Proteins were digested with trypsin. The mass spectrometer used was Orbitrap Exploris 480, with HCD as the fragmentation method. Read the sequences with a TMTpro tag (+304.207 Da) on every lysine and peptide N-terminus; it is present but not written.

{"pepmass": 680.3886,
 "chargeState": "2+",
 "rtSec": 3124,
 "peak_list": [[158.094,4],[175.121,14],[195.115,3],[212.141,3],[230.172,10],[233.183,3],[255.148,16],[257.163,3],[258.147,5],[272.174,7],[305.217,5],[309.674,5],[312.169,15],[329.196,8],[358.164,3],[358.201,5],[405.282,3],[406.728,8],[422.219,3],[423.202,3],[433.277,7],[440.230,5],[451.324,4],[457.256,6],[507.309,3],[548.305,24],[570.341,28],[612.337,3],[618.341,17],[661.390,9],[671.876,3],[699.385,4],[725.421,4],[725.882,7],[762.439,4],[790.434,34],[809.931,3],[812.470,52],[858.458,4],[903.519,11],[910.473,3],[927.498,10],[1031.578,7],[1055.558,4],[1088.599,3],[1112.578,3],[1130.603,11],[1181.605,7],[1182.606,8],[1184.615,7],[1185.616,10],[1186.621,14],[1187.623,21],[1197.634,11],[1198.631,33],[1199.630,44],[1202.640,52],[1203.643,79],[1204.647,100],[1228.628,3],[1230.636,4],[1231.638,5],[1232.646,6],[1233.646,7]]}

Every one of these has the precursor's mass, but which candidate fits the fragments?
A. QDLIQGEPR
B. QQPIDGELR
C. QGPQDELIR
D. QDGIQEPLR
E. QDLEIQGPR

(E)

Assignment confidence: 0.99
Assignments: 158.094: y1-NH3, 175.121: y1, 255.148: y2-NH3, 272.174: y2, 305.217: whole tag, 312.169: y3-NH3, 329.196: y3, 358.164: internal DLE, 405.282: a1, 433.277: b1, 440.230: y4-NH3, 457.256: y4, 548.305: b2, 570.341: y5, 661.390: b3, 671.876: prec-NH3 2+, 699.385: y6, 762.439: a4, 790.434: b4, 812.470: y7, 903.519: b5, 910.473: y8-NH3, 927.498: y8, 1031.578: b6, 1088.599: b7